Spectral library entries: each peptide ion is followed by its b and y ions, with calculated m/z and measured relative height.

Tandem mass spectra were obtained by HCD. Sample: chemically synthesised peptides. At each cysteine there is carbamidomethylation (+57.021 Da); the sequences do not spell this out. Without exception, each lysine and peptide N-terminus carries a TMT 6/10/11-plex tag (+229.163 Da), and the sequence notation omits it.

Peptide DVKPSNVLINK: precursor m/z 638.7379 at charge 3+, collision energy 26
BEGIN PEAKS
345.1971[12%] "b1"
376.2757[12%] "y1"
401.2654[31%] "b3 2+"
444.2656[4%] "b2"
449.7917[3%] "b4 2+"
490.3187[45%] "y2"
493.3078[7%] "b5 2+"
550.3292[33%] "b6 2+"
557.3451[3%] "y8 2+"
599.8635[86%] "b7 2+"
603.4027[51%] "y3"
656.4055[100%] "b8 2+"
712.9475[55%] "b9 2+"
716.4868[38%] "y4"
735.9741[10%] "y9 2+"
769.9689[11%] "b10 2+"
785.5082[18%] "y10 2+"
801.5234[5%] "b3"
815.5552[9%] "y5"
929.5981[3%] "y6"
1113.6830[11%] "y8"
1198.7196[2%] "b7"
1311.8037[1%] "b8"
END PEAKS

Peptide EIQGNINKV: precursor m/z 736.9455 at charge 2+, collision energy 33
BEGIN PEAKS
359.2128[100%] "b1"
472.2969[66%] "b2"
475.3441[18%] "y2"
589.3871[46%] "y3"
600.3555[41%] "b3"
678.4060[96%] "b8 2+"
771.4199[24%] "b5"
816.5141[16%] "y5"
873.5355[49%] "y6"
884.5039[38%] "b6"
998.5468[17%] "b7"
1001.5941[61%] "y7"
1114.6782[45%] "y8"
END PEAKS

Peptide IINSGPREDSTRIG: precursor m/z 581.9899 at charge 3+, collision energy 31
BEGIN PEAKS
189.1234[14%] "y2"
343.2543[12%] "b1"
345.2245[3%] "y3"
446.2722[4%] "y4"
456.3383[9%] "b2"
484.2979[9%] "b7 2+"
515.7675[4%] "y9 2+"
533.3042[58%] "y5"
544.2782[7%] "y10 2+"
570.3813[14%] "b3"
587.7942[5%] "y11 2+"
606.3327[100%] "b9 2+"
644.8157[7%] "y12 2+"
648.3311[15%] "y6"
649.8488[15%] "b10 2+"
657.4133[9%] "b4"
700.3726[14%] "b11 2+"
701.3577[26%] "y13 2+"
714.4348[16%] "b5"
777.3737[12%] "y7"
END PEAKS

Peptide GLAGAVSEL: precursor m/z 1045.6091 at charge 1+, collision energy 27
BEGIN PEAKS
287.1917[6%] "b1"
348.1765[1%] "y3"
400.2757[23%] "b2"
471.3128[38%] "b3"
528.3343[18%] "b4"
599.3714[63%] "b5"
646.3406[2%] "y7"
698.4398[100%] "b6"
759.4247[2%] "y8"
785.4719[31%] "b7"
914.5145[60%] "b8"
END PEAKS

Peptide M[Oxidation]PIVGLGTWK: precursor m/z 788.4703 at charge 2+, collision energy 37
BEGIN PEAKS
376.2757[84%] "y1"
377.2056[70%] "b1"
474.2584[4%] "b2"
562.3550[62%] "y2"
587.3424[15%] "b3"
600.3711[4%] "y9 2+"
663.4027[31%] "y3"
686.4108[7%] "b4"
720.4242[80%] "y4"
743.4323[5%] "b5"
833.5082[28%] "y5"
856.5164[4%] "b6"
890.5297[100%] "y6"
989.5981[50%] "y7"
1014.5855[2%] "b8"
1102.6823[6%] "y8"
1199.7350[77%] "y9"
END PEAKS

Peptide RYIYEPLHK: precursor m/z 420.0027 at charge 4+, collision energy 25
BEGIN PEAKS
193.6393[3%] "b1 2+"
257.1710[81%] "y2 2+"
275.1710[1%] "b2 2+"
313.7130[2%] "y3 2+"
331.7130[2%] "b3 2+"
362.2394[18%] "y4 2+"
376.2757[68%] "y1"
413.2447[17%] "b4 2+"
426.7607[1%] "y5 2+"
434.5783[11%] "b8 3+"
477.7660[97%] "b5 2+"
508.2923[14%] "y6 2+"
513.3347[47%] "y2"
526.2924[72%] "b6 2+"
564.8344[2%] "y7 2+"
582.8344[100%] "b7 2+"
626.4187[3%] "y3"
646.3660[2%] "y8 2+"
954.5247[4%] "b5"
END PEAKS

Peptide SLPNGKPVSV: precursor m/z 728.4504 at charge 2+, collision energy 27
BEGIN PEAKS
317.2022[32%] "b1"
401.2395[17%] "y4"
430.2863[100%] "b2"
513.8109[13%] "y8 2+"
528.3343[83%] "b6 2+"
570.3529[8%] "y9 2+"
576.8607[4%] "b7 2+"
626.3949[85%] "b8 2+"
669.9109[55%] "b9 2+"
698.4034[3%] "b5"
758.4974[4%] "y5"
815.5188[7%] "y6"
929.5618[2%] "y7"
1026.6145[57%] "y8"
1055.6614[9%] "b6"
1139.6986[9%] "y9"
END PEAKS

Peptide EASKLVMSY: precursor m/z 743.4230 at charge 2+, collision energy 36
BEGIN PEAKS
182.0812[2%] "y1"
269.1132[6%] "y2"
359.2128[20%] "b1"
400.1537[1%] "y3"
430.2499[10%] "b2"
437.7736[25%] "b4 2+"
494.3156[72%] "b5 2+"
517.2819[8%] "b3"
543.8498[100%] "b6 2+"
609.3701[56%] "b7 2+"
652.8860[27%] "b8 2+"
874.5399[5%] "b4"
969.5640[3%] "y6"
987.6239[6%] "b5"
1056.5961[8%] "y7"
1086.6923[5%] "b6"
1127.6332[12%] "y8"
1217.7328[1%] "b7"
END PEAKS

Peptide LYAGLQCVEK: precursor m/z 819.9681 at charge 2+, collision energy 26
BEGIN PEAKS
343.2543[100%] "b1"
376.2757[70%] "y1"
505.3183[40%] "y2"
506.3176[80%] "b2"
577.3547[60%] "b3"
604.3867[20%] "y3"
634.3762[30%] "b4"
747.4603[40%] "b5"
764.4174[50%] "y4"
875.5188[40%] "b6"
892.4760[40%] "y5"
1005.5601[20%] "y6"
1035.5494[20%] "b7"
1062.5815[60%] "y7"
1133.6187[50%] "y8"
1134.6179[30%] "b8"
1263.6605[30%] "b9"
1296.6819[70%] "y9"
END PEAKS

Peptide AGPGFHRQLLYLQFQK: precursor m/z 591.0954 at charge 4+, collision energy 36
BEGIN PEAKS
120.0811[28%] "F immonium"
252.6708[2%] "y2 2+"
301.2073[3%] "b1"
326.2050[2%] "y3 2+"
358.2288[3%] "b2"
360.8682[6%] "b8 3+"
376.2757[54%] "y1"
390.2343[1%] "y4 2+"
398.5629[17%] "b9 3+"
436.2576[17%] "b10 3+"
476.7693[5%] "b7 2+"
490.6120[6%] "b11 3+"
504.3343[47%] "y2"
512.3030[3%] "b4"
528.3080[2%] "y6 2+"
540.7986[10%] "b8 2+"
570.9929[1%] "b13 3+"
597.3407[42%] "b9 2+"
651.4027[57%] "y3"
653.8827[100%] "b10 2+"
659.3714[3%] "b5"
735.4144[95%] "b11 2+"
779.4613[12%] "y4"
791.9564[32%] "b12 2+"
855.9857[20%] "b13 2+"
892.5453[2%] "y5"
929.5199[1%] "b14 2+"
1306.7582[2%] "b10"
END PEAKS

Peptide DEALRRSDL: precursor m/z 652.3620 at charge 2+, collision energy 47
BEGIN PEAKS
132.1019[7%] "y1"
247.1288[8%] "y2"
345.1971[95%] "b1"
407.7346[15%] "b5 2+"
415.7458[4%] "y7 2+"
474.2397[76%] "b2"
480.2671[17%] "y8 2+"
485.7852[23%] "b6 2+"
490.2620[31%] "y4"
529.3012[29%] "b7 2+"
545.2769[100%] "b3"
586.8147[28%] "b8 2+"
658.3609[55%] "b4"
814.4620[19%] "b5"
959.5269[4%] "y8"
END PEAKS

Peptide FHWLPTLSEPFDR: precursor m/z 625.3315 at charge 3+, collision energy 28
BEGIN PEAKS
175.1190[7%] "y1"
257.6524[2%] "b2 2+"
267.6372[2%] "y4 2+"
350.6920[100%] "b3 2+"
377.2386[3%] "b1"
407.2341[61%] "b4 2+"
455.7605[5%] "b5 2+"
506.2843[8%] "b6 2+"
514.2975[49%] "b2"
531.2667[97%] "y9 2+"
534.2671[26%] "y4"
562.8264[2%] "b7 2+"
587.8088[5%] "y10 2+"
606.3423[2%] "b8 2+"
663.3097[6%] "y5"
670.8636[2%] "b9 2+"
700.3768[23%] "b3"
750.3417[23%] "y6"
813.4609[49%] "b4"
863.4258[14%] "y7"
964.4734[9%] "y8"
1061.5262[48%] "y9"
1174.6102[1%] "y10"
END PEAKS

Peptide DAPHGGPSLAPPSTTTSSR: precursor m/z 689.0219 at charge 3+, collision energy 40
BEGIN PEAKS
175.1190[13%] "y1"
262.1510[3%] "y2"
325.6766[53%] "b4 2+"
345.1971[23%] "b1"
349.1830[5%] "y3"
354.1873[59%] "b5 2+"
382.6981[100%] "b6 2+"
416.2343[63%] "b2"
418.7090[10%] "y8 2+"
431.2245[11%] "b7 2+"
450.2307[5%] "y4"
467.2354[23%] "y9 2+"
474.7405[35%] "b8 2+"
513.2870[33%] "b3"
531.2825[5%] "b9 2+"
551.2784[7%] "y5"
566.8011[4%] "b10 2+"
650.3459[25%] "b4"
651.3384[7%] "y13 2+"
652.3260[8%] "y6"
707.3674[11%] "b5"
708.3599[3%] "y15 2+"
739.3581[13%] "y7"
764.3889[12%] "b6"
836.4108[28%] "y8"
933.4636[43%] "y9"
948.4736[2%] "b8"
1004.5007[11%] "y10"
1061.5577[2%] "b9"
1117.5848[3%] "y11"
1132.5948[2%] "b10"
1204.6168[1%] "y12"
1301.6696[1%] "y13"
END PEAKS